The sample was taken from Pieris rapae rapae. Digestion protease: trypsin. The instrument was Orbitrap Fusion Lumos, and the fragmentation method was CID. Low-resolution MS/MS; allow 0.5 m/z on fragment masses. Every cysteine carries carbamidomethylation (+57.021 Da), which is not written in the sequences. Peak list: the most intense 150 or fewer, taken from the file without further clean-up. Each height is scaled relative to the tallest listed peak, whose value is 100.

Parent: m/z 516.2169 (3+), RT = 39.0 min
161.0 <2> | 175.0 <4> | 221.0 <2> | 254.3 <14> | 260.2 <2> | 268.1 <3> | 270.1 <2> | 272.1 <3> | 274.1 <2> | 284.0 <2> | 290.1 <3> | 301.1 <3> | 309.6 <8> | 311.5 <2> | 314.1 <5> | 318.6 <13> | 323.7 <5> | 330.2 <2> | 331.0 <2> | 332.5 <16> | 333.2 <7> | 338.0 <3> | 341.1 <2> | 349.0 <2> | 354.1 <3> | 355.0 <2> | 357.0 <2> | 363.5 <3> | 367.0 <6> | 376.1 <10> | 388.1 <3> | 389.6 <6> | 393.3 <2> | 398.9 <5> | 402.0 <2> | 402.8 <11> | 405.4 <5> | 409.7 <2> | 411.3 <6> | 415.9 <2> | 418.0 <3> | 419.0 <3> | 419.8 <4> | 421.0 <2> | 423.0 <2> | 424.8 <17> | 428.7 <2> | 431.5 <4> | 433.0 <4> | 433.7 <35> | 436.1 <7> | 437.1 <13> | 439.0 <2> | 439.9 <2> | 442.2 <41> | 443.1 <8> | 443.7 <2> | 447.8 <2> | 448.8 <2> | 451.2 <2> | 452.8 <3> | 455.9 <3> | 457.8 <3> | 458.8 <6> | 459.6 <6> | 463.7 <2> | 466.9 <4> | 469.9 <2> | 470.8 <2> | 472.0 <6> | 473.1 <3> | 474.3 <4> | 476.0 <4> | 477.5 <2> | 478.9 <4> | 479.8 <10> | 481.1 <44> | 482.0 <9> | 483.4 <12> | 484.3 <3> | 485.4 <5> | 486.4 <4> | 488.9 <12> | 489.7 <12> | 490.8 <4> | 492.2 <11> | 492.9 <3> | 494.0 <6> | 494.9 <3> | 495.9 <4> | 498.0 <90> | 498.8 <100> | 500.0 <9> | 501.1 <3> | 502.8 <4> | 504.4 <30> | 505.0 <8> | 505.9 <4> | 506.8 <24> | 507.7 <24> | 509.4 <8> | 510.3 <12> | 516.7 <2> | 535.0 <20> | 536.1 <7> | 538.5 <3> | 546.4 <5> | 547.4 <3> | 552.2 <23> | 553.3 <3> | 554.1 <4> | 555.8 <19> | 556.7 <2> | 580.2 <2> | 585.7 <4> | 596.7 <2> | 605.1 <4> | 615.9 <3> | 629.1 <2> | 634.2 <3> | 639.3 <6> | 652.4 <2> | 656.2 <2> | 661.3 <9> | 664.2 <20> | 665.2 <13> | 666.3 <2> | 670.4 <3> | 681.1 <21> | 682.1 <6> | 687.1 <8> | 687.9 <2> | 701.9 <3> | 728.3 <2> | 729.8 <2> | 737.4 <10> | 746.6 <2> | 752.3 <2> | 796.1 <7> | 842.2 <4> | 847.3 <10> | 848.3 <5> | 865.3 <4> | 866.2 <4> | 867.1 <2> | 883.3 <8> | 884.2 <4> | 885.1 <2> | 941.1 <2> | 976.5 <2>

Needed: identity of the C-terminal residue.
That is arginine (R).

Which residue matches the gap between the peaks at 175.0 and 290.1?
Measured gap 115.1 versus residue mass 115.0: a match to aspartate (D).

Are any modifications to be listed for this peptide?
No, none to report.

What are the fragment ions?
175.0 [y1], 290.1 [y2], 437.1 [y3], 552.2 [y4], 681.1 [y5], 883.3 [y7], 442.2 [y7 2+], 506.8 [y8 2+], 436.1 [b5], 664.2 [b7], 332.5 [b7 2+], 376.1 [b8 2+], 433.7 [b9 2+], 498.0 [b10 2+], 555.8 [b11 2+], 424.8 [b9-H2O 2+], 510.3 [prec-H2O 3+], 553.3 [y4 13C], 682.1 [y5 13C], 884.2 [y7 13C]

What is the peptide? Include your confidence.
SHGGPVESDEDFDR
Confidence: high
Other contenders: none close

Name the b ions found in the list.
b5, b7, b8, b9, b10 and b11.

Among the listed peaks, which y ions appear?
y1, y2, y3, y4, y5, y7 and y8.

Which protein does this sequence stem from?
Cytochrome c oxidase subunit 5A, mitochondrial (PIBRA_LOCUS1527, A0A9P0T280, Pieris brassicae), residues 32 to 45.